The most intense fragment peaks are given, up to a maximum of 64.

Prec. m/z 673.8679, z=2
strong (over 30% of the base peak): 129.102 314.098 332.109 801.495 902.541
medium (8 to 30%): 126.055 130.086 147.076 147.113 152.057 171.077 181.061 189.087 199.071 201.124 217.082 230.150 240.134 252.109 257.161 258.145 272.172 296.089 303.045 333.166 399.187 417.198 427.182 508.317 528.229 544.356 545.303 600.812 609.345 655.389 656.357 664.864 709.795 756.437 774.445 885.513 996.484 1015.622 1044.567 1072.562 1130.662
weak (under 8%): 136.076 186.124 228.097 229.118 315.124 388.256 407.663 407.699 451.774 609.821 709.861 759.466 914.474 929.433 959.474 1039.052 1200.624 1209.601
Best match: ESDITKERIQK (prob. 99%)
PTMs: none
Molecular formula: C56H99N17O21
Theoretical neutral mass: 1345.7201 Da
Mass error: +0.8 ppm
Matched intensity: 69%
Cleavages seen: 9 of 10
Stretches of unproven order: K6-E7
What each peak is:
129.102 y1-H2O+
130.086 y1-NH3+
147.113 y1+
189.087 a2+
199.071 b2-H2O+
201.124 int. DI-CO
217.082 b2+
229.118 int. DI
230.150 int. TK
257.161 y2-H2O+
258.145 y2-NH3+
314.098 b3-H2O+
332.109 b3+
388.256 y3+
417.198 int. SDIT
427.182 b4-H2O+
451.774 y7++
508.317 y8++
528.229 b5-H2O+
544.356 y4+
600.812 b10++
609.345 y10++
655.389 y5-H2O+
664.864 prec-H2O++
801.495 y6+
885.513 y7-NH3+
902.541 y7+
959.474 b8+
1015.622 y8+
1044.567 a9+
1072.562 b9+
1130.662 y9+
1200.624 b10+

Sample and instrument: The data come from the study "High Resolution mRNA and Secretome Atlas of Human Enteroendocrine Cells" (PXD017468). The origin of the sample is Homo sapiens. Human gut organoids were induced to form enteroendocrine cells by transient NEUROG3 expression to map the hormones and peptides these cells secrete. Conditioned media from forskolin-stimulated organoids were split by a 10 kDa filter, and the endogenous peptide filtrate was analysed by LC-MS. Ileal enteroendocrine organoid secretomes are compared with control organoids in triplicate. The proteins had been digested by trypsin. Instrument used: Q Exactive HF. Fragmentation used: HCD.